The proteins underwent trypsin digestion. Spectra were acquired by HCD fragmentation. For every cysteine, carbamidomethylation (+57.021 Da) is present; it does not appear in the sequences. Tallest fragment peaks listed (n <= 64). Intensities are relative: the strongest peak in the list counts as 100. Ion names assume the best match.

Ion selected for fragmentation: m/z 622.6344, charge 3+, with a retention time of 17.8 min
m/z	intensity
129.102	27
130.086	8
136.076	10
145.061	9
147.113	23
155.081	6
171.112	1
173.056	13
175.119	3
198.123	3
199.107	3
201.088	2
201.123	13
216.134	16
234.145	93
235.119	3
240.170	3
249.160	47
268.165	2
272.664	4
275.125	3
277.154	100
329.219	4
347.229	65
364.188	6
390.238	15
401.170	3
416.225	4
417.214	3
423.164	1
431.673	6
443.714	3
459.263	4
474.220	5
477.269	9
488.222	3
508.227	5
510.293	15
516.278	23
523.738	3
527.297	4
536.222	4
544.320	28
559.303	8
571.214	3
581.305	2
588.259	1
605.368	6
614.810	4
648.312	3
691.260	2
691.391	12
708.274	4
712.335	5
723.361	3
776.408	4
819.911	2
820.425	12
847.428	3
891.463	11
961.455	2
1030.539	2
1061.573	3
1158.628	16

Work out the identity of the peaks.
* 544.320 = y5
* 129.102 = y1-H2O
* 147.113 = y1
* 1158.628 = y11
* 173.056 = b1
* 820.425 = y7
* 691.391 = y6
* 891.463 = y8
* 145.061 = a1
* 130.086 = y1-NH3
* 431.673 = b8++
* 272.664 = y5++
* 527.297 = y5-NH3
* 708.274 = b6
* 571.214 = b5
* 523.738 = b10++
* 488.222 = b9++
* 1061.573 = y10
* 847.428 = y16++
* 268.165 = internal PGI
* 588.259 = b11++

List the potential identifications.
(carb)-ESSSHHPGIAEFPSRGK
Confidence: 0.99
Next best: -